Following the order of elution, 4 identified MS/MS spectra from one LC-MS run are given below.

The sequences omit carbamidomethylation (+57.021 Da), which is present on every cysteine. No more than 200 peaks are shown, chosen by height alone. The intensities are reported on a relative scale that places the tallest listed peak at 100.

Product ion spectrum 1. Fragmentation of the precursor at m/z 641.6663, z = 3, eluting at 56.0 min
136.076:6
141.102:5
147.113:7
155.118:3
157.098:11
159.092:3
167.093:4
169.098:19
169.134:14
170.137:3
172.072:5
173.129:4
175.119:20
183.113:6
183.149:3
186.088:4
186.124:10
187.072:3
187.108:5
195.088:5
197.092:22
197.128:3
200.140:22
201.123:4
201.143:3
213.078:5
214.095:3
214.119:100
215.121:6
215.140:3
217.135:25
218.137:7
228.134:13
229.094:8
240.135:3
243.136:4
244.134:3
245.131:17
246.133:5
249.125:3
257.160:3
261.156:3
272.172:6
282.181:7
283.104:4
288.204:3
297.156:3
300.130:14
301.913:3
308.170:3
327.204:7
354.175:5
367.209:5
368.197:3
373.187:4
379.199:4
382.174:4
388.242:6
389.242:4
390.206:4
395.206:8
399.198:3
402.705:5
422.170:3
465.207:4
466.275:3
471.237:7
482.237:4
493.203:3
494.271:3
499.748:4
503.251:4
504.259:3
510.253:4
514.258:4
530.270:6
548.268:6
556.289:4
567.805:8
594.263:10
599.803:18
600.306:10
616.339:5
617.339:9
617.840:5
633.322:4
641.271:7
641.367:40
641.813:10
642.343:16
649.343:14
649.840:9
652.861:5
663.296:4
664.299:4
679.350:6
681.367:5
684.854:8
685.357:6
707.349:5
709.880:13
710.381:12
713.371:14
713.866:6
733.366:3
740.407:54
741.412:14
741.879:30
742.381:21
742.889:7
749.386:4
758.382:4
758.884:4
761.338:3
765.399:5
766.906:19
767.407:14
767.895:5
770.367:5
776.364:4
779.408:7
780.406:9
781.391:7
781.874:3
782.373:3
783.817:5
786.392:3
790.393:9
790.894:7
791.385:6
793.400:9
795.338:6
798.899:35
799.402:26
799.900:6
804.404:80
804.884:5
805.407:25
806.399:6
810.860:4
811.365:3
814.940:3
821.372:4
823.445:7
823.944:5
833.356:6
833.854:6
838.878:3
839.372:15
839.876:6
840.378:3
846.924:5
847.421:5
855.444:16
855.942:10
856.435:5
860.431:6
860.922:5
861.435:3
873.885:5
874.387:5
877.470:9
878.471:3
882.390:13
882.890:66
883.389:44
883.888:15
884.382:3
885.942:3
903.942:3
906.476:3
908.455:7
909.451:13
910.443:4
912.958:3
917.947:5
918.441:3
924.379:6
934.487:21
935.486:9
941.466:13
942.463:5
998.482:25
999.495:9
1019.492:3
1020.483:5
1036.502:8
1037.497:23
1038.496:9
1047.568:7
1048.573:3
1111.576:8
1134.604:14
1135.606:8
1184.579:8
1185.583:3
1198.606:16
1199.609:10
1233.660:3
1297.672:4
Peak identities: 175.119 = y1, 390.206 = y4, 594.263 = y6, 707.349 = y7, 354.175 = y7^2, 804.404 = y8, 402.705 = y8^2, 941.466 = y9, 471.237 = y9^2, 998.482 = y10, 499.748 = y10^2, 1111.576 = y11, 556.289 = y11^2, 1198.606 = y12, 599.803 = y12^2, 1297.672 = y13, 649.343 = y13^2, 684.854 = y14^2, 713.371 = y15^2, 741.879 = y16^2, 798.899 = y17^2, 855.444 = y18^2, 214.119 = b2, 327.204 = b3, 373.187 = y4-NH3, 530.270 = y6-CH4SO, 740.407 = y8-CH4SO, 786.392 = y8-H2O, 877.470 = y9-CH4SO, 934.487 = y10-CH4SO, 1047.568 = y11-CH4SO, 1134.604 = y12-CH4SO, 567.805 = y12-CH4SO^2, 617.339 = y13-CH4SO^2, 652.861 = y14-CH4SO^2, 681.367 = y15-CH4SO^2, 709.880 = y16-CH4SO^2, 733.366 = y16-NH3^2, 766.906 = y17-CH4SO^2, 790.393 = y17-NH3^2, 823.445 = y18-CH4SO^2, 846.924 = y18-NH3^2, 903.942 = y19-NH3^2, 197.092 = b2-NH3, 758.382 = b16-H2O^2, 186.124 = a2, 167.093 = int GH-CO, 169.098 = int VS-H2O, 172.072 = int NG, 173.129 = int SL-CO, 183.113 = int SL-H2O, 186.088 = int GGA, 187.108 = int VS, 195.088 = int GH, 200.140 = int NI-CO, 201.123 = int SL, 228.134 = int NI, 229.094 = int NGG, 300.130 = int NGGA, 308.170 = int LGH, 395.206 = int SLGH, 399.198 = int NING, 201.143 = int NI-CO iso1, 215.121 = b2 iso1, 600.306 = y12^2 iso1, 617.840 = y13-CH4SO^2 iso1, 649.840 = y13^2 iso1, 685.357 = y14^2 iso1, 710.381 = y16-CH4SO^2 iso1, 741.412 = y8-CH4SO iso1, 742.381 = y16^2 iso1, 742.889 = y16^2 iso2, 758.884 = b16-H2O^2 iso1, 767.407 = y17-CH4SO^2 iso1, 790.894 = y17-NH3^2 iso1, 799.402 = y17^2 iso1, 799.900 = y17^2 iso2, 805.407 = y8 iso1, 823.944 = y18-CH4SO^2 iso1, 847.421 = y18-NH3^2 iso1, 855.942 = y18^2 iso1, 878.471 = y9-CH4SO iso1, 935.486 = y10-CH4SO iso1, 942.463 = y9 iso1, 1048.573 = y11-CH4SO iso1, 1135.606 = y12-CH4SO iso1, 1199.609 = y12 iso1
Best match: VNINGGAVSLGHPIGM(ox)SGAR (confident, 99%)

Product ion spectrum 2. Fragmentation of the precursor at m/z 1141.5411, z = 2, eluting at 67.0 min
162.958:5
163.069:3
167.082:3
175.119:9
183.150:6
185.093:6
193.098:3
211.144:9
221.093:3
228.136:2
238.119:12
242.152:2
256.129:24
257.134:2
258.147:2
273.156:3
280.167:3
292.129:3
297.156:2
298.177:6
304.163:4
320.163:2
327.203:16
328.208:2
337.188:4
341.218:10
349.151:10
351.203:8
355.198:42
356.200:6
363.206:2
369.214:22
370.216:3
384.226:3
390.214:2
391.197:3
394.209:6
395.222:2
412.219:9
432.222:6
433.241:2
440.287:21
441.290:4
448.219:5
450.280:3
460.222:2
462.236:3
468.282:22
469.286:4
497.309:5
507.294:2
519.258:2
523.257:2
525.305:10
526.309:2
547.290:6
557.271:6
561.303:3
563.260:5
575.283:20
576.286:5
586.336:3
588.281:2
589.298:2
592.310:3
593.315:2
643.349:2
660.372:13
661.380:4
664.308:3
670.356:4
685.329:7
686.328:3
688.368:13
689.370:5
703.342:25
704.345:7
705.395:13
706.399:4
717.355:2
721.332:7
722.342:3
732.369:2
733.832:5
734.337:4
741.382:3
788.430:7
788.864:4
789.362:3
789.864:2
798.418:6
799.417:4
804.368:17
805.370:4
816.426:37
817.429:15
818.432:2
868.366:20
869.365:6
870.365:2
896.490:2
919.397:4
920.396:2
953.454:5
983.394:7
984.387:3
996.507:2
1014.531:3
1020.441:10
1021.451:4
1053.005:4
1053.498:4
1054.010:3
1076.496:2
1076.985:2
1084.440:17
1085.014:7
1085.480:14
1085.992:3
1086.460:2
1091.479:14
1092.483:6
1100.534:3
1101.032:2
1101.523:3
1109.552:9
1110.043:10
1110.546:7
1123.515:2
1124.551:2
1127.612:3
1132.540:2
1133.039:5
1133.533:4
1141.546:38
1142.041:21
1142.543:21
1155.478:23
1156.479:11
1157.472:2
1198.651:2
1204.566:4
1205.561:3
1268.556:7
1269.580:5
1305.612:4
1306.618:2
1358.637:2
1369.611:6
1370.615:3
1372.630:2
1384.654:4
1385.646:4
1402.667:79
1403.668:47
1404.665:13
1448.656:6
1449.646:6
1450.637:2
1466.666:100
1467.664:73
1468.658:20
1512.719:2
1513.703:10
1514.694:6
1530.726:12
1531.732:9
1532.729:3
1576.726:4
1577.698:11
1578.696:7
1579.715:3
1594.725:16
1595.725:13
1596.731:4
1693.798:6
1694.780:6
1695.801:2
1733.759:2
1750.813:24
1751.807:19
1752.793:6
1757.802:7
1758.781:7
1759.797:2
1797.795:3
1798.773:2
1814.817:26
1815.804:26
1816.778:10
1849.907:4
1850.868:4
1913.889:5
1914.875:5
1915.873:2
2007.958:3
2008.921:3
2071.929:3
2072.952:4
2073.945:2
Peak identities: 175.119 = y1, 304.163 = y2, 432.222 = y3, 563.260 = y4, 664.308 = y5, 721.332 = y6, 868.366 = y7, 983.394 = y8, 1084.440 = y9, 1155.478 = y10, 1268.556 = y11, 1369.611 = y12, 1466.666 = y13, 733.832 = y13^2, 1594.725 = y14, 1757.802 = y15, 1814.817 = y16, 1913.889 = y17, 2071.929 = y19, 211.144 = b2, 298.177 = b3, 369.214 = b4, 468.282 = b5, 525.305 = b6, 688.368 = b7, 816.426 = b8, 1014.531 = b10, 1127.612 = b11, 1198.651 = b12, 1850.868 = b18, 804.368 = y7-CH4SO, 919.397 = y8-CH4SO, 1020.441 = y9-CH4SO, 1091.479 = y10-CH4SO, 1204.566 = y11-CH4SO, 1305.612 = y12-CH4SO, 1402.667 = y13-CH4SO, 1448.656 = y13-H2O, 1530.726 = y14-CH4SO, 1576.726 = y14-H2O, 1577.698 = y14-NH3, 788.864 = y14-H2O^2, 1693.798 = y15-CH4SO, 1750.813 = y16-CH4SO, 1797.795 = y16-NH3, 2007.958 = y19-CH4SO, 1076.496 = y20-NH3^2, 280.167 = b3-H2O, 351.203 = b4-H2O, 507.294 = b6-H2O, 670.356 = b7-H2O, 798.418 = b8-H2O, 183.150 = a2, 341.218 = a4, 440.287 = a5, 497.309 = a6, 660.372 = a7, 788.430 = a8, 1109.552 = p-CH4SO^2, 1132.540 = p-H2O^2, 1133.039 = p-NH3^2, 1141.546 = p^2, 167.082 = int PS-H2O, 185.093 = int PS, 193.098 = int GY-CO, 221.093 = int GY, 228.136 = int AVG, 238.119 = int PSA-H2O, 256.129 = int PSA, 258.147 = int SAV, 292.129 = int YQ, 320.163 = int VGY, 349.151 = int GYQ, 355.198 = int PSAV, 391.197 = int AVGY, 412.219 = int PSAVG, 448.219 = int VGYQ, 575.283 = int PSAVGY, 257.134 = int PSA iso1, 356.200 = int PSAV iso1, 370.216 = b4 iso1, 441.290 = a5 iso1, 469.286 = b5 iso1, 526.309 = b6 iso1, 576.286 = int PSAVGY iso1, 661.380 = a7 iso1, 689.370 = b7 iso1, 734.337 = y13^2 iso1, 789.362 = y14-H2O^2 iso1, 789.864 = y14-H2O^2 iso2, 799.417 = b8-H2O iso1, 805.370 = y7-CH4SO iso1, 817.429 = b8 iso1, 818.432 = b8 iso2, 869.365 = y7 iso1, 870.365 = y7 iso2, 920.396 = y8-CH4SO iso1, 1021.451 = y9-CH4SO iso1, 1092.483 = y10-CH4SO iso1, 1133.533 = p-NH3^2 iso1, 1142.041 = p^2 iso1, 1142.543 = p^2 iso2, 1156.479 = y10 iso1, 1205.561 = y11-CH4SO iso1, 1306.618 = y12-CH4SO iso1, 1370.615 = y12 iso1, 1403.668 = y13-CH4SO iso1, 1404.665 = y13-CH4SO iso2, 1467.664 = y13 iso1, 1468.658 = y13 iso2, 1531.732 = y14-CH4SO iso1, 1532.729 = y14-CH4SO iso2, 1578.696 = y14-NH3 iso1, 1595.725 = y14 iso1, 1596.731 = y14 iso2, 1751.807 = y16-CH4SO iso1
Best match: IPSAVGYQPTLATDM(ox)GTMQER (confident, 99%)

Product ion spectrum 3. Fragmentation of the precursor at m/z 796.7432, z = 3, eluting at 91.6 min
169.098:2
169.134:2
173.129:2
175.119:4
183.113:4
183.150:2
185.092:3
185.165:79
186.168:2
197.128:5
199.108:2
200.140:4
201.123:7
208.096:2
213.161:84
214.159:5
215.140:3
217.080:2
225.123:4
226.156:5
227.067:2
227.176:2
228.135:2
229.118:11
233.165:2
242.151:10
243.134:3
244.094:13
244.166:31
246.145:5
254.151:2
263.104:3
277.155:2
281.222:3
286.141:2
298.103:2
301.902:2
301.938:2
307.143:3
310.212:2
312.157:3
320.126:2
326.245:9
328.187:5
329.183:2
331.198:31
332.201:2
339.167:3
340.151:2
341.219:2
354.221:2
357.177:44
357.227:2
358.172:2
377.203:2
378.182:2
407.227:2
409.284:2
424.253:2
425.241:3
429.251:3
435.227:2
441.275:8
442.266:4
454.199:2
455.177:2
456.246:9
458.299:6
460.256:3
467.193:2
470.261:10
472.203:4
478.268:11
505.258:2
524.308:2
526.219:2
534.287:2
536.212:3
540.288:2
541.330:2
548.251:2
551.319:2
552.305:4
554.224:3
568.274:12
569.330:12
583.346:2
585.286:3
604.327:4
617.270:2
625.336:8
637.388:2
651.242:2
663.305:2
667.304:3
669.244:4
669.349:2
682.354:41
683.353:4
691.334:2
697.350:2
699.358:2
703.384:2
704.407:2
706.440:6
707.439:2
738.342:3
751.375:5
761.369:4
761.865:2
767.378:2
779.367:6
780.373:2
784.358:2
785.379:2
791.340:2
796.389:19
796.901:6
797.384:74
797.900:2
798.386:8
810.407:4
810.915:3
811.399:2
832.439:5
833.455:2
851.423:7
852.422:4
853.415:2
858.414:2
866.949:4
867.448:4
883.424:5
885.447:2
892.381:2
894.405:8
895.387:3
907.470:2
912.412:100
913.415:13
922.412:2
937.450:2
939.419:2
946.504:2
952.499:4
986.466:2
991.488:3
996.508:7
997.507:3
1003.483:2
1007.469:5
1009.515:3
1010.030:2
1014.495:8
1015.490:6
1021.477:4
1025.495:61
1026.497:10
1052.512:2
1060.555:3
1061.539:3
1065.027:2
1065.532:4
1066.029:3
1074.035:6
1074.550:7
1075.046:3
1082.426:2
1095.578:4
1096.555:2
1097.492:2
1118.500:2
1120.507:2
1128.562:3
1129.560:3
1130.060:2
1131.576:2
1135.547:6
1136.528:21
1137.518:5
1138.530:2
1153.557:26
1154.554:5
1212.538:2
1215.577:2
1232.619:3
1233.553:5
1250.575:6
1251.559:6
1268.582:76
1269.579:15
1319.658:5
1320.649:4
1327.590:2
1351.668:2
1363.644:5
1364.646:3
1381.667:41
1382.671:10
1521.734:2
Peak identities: 175.119 = y1, 540.288 = y4, 784.358 = y6, 883.424 = y7, 996.508 = y8, 1095.578 = y9, 1319.658 = y11, 810.407 = y14^2, 866.949 = y15^2, 1009.515 = y18^2, 1074.035 = y19^2, 242.151 = b2, 1065.027 = y19-H2O^2, 1065.532 = y19-NH3^2, 225.123 = b2-NH3, 810.915 = y14^2 iso1, 867.448 = y15^2 iso1, 997.507 = y8 iso1, 1066.029 = y19-NH3^2 iso1
Best match: LQEDGLLSNVSHVIVDEVHER (fairly confident, 90%)

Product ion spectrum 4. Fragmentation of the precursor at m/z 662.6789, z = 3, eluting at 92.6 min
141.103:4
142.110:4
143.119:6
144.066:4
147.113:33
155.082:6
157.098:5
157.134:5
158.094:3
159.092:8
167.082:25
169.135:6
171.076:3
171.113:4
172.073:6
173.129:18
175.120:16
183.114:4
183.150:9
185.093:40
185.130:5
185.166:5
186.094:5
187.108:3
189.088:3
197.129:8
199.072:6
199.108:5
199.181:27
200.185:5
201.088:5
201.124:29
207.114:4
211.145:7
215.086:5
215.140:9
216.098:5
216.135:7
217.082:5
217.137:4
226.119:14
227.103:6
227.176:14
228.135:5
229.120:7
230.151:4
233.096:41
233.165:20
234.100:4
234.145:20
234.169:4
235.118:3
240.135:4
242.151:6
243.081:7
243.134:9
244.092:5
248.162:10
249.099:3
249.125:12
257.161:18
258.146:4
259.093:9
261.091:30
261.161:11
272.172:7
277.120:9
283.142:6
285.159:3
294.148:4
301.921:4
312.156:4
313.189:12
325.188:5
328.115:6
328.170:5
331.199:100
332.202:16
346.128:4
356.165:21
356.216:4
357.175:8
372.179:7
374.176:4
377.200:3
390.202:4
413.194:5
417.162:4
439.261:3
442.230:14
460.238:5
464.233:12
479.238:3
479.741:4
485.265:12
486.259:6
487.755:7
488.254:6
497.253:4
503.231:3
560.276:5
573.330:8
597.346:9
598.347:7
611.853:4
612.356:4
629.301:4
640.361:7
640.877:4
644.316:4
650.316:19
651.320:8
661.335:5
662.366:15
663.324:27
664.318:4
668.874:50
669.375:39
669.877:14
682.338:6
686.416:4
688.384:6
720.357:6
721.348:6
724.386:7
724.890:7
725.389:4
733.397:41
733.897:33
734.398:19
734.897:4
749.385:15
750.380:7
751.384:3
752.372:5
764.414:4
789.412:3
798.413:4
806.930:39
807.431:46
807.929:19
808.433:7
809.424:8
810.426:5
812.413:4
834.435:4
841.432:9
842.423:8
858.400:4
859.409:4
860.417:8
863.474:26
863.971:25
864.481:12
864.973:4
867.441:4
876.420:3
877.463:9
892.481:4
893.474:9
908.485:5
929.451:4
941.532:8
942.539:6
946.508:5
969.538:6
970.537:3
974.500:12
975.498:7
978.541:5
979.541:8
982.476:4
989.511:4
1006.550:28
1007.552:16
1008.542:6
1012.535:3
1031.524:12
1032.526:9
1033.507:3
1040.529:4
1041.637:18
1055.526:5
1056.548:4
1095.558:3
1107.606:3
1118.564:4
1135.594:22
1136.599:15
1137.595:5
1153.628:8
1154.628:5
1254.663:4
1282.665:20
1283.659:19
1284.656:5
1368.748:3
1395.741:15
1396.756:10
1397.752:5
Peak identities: 147.113 = y1, 234.145 = y2, 331.199 = y3, 460.238 = y4, 573.330 = y5, 686.416 = y6, 969.538 = y8, 611.853 = y10^2, 640.361 = y11^2, 668.874 = y12^2, 733.397 = y13^2, 806.930 = y14^2, 863.474 = y15^2, 261.091 = b2, 374.176 = b3, 216.135 = y2-H2O, 313.189 = y3-H2O, 157.098 = y3-H2O^2, 442.230 = y4-H2O, 724.386 = y13-H2O^2, 798.413 = y14-NH3^2, 243.081 = b2-H2O, 356.165 = b3-H2O, 503.231 = b4-H2O, 233.096 = a2, 244.092 = int EGG, 356.216 = int ILE, 390.202 = int LFE, 159.092 = imm(W), 234.100 = a2 iso1, 332.202 = y3 iso1, 612.356 = y10^2 iso1, 669.375 = y12^2 iso1, 669.877 = y12^2 iso2, 724.890 = y13-H2O^2 iso1, 725.389 = y13-H2O^2 iso2, 733.897 = y13^2 iso1, 734.398 = y13^2 iso2, 734.897 = y13^2 iso3, 807.431 = y14^2 iso1, 807.929 = y14^2 iso2, 808.433 = y14^2 iso3, 863.971 = y15^2 iso1, 970.537 = y8 iso1
Best match: EMLFEGGPRPWILEPSK (confident, 99%)

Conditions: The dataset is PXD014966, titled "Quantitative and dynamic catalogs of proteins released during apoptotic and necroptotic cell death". The biological source of the sample is Homo sapiens. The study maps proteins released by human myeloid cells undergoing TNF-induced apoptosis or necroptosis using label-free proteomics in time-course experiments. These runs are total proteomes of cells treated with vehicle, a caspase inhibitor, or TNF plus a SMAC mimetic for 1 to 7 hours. Urea denaturation and sonication, DTT reduction, iodoacetamide alkylation, LysC/trypsin overnight digestion, C18 StageTip cleanup; label-free LC-MS/MS on Orbitrap instruments. Sample details: time: 7 h; method: label-free. Proteolytic enzyme: trypsin. Spectra were acquired by HCD fragmentation.